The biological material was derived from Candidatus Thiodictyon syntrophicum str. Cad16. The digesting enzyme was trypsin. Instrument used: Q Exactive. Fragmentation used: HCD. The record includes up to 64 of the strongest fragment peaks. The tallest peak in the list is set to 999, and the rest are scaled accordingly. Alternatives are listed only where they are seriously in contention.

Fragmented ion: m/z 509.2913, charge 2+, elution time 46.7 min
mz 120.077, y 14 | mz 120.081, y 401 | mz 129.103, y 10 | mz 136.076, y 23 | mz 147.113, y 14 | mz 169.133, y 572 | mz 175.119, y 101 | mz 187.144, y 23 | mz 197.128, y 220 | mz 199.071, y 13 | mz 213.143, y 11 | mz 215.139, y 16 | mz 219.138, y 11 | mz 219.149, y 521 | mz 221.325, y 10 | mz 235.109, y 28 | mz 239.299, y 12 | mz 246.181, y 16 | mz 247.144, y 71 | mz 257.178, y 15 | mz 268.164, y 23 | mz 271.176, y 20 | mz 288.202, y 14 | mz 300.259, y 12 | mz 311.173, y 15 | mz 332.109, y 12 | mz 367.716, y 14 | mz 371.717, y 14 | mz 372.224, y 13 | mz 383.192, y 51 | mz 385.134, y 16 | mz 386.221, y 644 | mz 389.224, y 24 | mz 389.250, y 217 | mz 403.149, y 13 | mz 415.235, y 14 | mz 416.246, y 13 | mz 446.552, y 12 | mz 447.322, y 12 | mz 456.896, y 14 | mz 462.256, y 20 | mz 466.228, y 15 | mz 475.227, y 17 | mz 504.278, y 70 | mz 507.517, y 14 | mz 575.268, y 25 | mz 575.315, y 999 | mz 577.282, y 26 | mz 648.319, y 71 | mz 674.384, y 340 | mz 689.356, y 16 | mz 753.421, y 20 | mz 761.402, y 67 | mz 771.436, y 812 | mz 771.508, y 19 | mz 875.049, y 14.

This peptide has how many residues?
9 residues.

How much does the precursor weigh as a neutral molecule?
M = (m/z − 1.00728) × 2 = 1016.568 Da.

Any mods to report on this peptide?
No, none to report.

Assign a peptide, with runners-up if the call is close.
1. FVPVADTIR, probability 0.99

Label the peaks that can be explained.
120.081 (immonium F), 169.133 (int(VP-CO)), 175.119 (y1), 187.144 (int(TI-CO)), 197.128 (int(VP)), 215.139 (int(TI)), 219.149 (a2), 247.144 (b2), 268.164 (int(PVA)), 271.176 (y2-NH3), 288.202 (y2), 372.224 (y3-NH3), 383.192 (int(PVAD)), 386.221 (y7++), 389.250 (y3), 504.278 (y4), 575.315 (y5), 674.384 (y6), 753.421 (y7-H2O), 771.436 (y7)